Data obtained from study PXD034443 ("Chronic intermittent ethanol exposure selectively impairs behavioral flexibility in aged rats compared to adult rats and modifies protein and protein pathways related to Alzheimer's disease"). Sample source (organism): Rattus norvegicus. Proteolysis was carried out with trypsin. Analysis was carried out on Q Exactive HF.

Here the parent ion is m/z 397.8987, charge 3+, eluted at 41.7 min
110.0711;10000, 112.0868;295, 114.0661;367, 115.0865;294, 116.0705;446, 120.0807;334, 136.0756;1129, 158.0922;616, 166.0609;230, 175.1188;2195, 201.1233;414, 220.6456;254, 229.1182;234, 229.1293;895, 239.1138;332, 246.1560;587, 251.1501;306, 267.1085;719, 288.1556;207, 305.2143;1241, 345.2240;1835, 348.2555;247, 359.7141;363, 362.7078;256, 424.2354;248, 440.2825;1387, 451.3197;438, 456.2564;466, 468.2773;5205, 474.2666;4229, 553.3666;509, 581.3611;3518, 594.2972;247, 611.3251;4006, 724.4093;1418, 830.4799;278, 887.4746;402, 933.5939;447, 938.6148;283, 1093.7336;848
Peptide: [+304.2071]-YLHEVAR
Estimated probability: 80%
Other contenders: [+304.2071]-YIHEVAR 15%
Leucine and isoleucine cannot be told apart here.
Neutral mass: 1190.674 Da
Interpreted peaks, assuming the first:
ion	m/z
imm H	110.0711
imm R-NH3	112.0868
imm Y	136.0756
y1-NH3	158.0922
y1	175.1188
internal-EV-CO	201.1233
internal-EV	229.1182
y2-NH3	229.1293
internal-HE-CO	239.1138
y2	246.1560
internal-LH	251.1501
internal-HE	267.1085
cleaved tag	305.2143
y3	345.2240
b3++	359.7141
y6++	362.7078
b4++	424.2354
a1	440.2825
y4-H2O	456.2564
b1	468.2773
y4	474.2666
a2	553.3666
b2	581.3611
y5-NH3	594.2972
y5	611.3251
y6	724.4093